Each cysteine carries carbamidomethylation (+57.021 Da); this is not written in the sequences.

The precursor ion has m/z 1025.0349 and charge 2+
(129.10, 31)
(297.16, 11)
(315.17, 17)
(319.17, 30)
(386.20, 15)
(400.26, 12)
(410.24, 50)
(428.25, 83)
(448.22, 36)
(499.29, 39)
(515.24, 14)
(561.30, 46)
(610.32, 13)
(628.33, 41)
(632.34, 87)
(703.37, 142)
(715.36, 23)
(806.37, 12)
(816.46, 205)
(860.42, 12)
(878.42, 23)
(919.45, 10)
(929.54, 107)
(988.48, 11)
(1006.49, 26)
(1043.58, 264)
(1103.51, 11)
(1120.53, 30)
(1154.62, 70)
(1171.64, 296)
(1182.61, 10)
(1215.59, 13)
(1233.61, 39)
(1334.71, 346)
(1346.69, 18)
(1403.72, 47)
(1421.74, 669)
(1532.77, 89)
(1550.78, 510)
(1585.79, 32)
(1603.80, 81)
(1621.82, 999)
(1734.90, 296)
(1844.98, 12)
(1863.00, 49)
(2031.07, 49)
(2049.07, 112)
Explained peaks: b3-18 = 297.16, b3 = 315.17, y3 = 319.17, a4 = 400.26, b4-18 = 410.24, b4 = 428.25, y4 = 448.22, b5 = 499.29, y5 = 561.30, b6-18 = 610.32, b6 = 628.33, y6 = 632.34, y7 = 703.37, b7 = 715.36, y8 = 816.46, b8-18 = 860.42, b8 = 878.42, y9 = 929.54, b9 = 1006.49, y10 = 1043.58, b10 = 1120.53, y11-17 = 1154.62, y11 = 1171.64, b11-18 = 1215.59, b11 = 1233.61, y12 = 1334.71, b12 = 1346.69, y13-18 = 1403.72, y13 = 1421.74, y14-18 = 1532.77, y14 = 1550.78, y15-18 = 1603.80, y15 = 1621.82, y16 = 1734.90, y17-18 = 1844.98, y17 = 1863.00, prec = 2049.07
Likeliest peptide: GEKIAESYQNILAAIEGSR
Probability: 0.99
Mods: none; Theoretical neutral mass: 2048.0538 Da; Precursor error: +0.7 ppm; Intensity explained: 96%; Cleavages seen: 15 of 18; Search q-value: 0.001; Source protein: Exostosin-1 (EXT1, Q16394); Stretches of unproven order: G1-E2, G17-R19

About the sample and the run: Sample from Homo sapiens. Quality control of a purified recombinant human EXT1-EXT2 heparan sulfate polymerase complex, secreted from FreeStyle 293-F cells, before cryo-EM structure determination. A single proteomic run of the purified protein was made to confirm its composition. The sample: strain: FreeStyle 293-F; material: purified recombinant protein complex (EXT1-EXT2); genotype: co-expression of N-terminally truncated EXT1 and EXT2 (His-tagged, secreted); extract: in-gel trypsin digest. The digest was prepared with trypsin. MS instrument: Q Exactive.